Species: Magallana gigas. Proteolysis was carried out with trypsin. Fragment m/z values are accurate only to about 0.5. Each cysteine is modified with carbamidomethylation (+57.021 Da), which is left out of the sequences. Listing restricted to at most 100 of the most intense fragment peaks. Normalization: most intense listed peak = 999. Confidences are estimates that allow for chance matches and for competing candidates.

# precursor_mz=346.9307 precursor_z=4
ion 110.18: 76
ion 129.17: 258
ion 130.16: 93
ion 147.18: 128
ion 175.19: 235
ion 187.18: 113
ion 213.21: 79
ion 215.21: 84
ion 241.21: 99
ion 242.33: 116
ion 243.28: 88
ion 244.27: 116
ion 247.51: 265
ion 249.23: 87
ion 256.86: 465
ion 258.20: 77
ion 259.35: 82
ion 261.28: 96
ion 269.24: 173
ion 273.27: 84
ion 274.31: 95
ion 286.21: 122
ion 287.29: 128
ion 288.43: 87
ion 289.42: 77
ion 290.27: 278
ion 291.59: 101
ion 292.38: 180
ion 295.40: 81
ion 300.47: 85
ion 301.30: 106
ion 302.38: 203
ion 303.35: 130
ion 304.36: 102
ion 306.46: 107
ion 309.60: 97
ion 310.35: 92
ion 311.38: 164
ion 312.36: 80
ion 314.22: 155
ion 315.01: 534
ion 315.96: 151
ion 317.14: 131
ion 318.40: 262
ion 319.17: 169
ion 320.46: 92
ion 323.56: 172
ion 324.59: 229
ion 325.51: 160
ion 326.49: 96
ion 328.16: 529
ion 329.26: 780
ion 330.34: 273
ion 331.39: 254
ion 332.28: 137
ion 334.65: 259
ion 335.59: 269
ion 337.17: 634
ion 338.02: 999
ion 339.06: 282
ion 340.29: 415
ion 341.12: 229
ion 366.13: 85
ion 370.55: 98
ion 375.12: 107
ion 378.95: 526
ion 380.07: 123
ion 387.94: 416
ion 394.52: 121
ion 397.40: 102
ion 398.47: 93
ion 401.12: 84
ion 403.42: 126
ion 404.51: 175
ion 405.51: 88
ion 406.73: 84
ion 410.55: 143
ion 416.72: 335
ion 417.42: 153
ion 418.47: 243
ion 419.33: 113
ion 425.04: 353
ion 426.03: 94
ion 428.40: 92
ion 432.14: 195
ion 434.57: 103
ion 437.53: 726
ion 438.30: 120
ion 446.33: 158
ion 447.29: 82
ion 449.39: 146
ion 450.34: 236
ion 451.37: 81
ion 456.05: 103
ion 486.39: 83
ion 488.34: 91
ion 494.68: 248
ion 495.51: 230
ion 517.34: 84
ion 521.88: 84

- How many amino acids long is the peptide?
  Residue count: 11.

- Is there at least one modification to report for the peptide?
  Negative.

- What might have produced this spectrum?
  HMKDVEQVKDR (prob. 99%)

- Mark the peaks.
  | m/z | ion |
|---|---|
| 175.19 | y1+ +R |
| 290.27 | y2+ +D |
| 418.47 | y3+ +K |
| 517.34 | y4+ +V |
| 387.94 | y6++ +EQ |
| 437.53 | y7++ +V |
| 416.72 | y10+++ +MKD |
| 269.24 | b2+ +HM |
| 397.40 | b3+ +K |
| 256.86 | b4++ +D |

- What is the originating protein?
  Myosin-IB (A0A8W8KD66), residues 128 to 138; the same sequence is also encoded elsewhere (other genes: 3).

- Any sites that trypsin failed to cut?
  Cleavage did not occur after K3 and K9; the total is 2.

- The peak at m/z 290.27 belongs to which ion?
  Assignment for m/z 290.27: y2+, i.e. the last 2 residues (DR), charge 1+.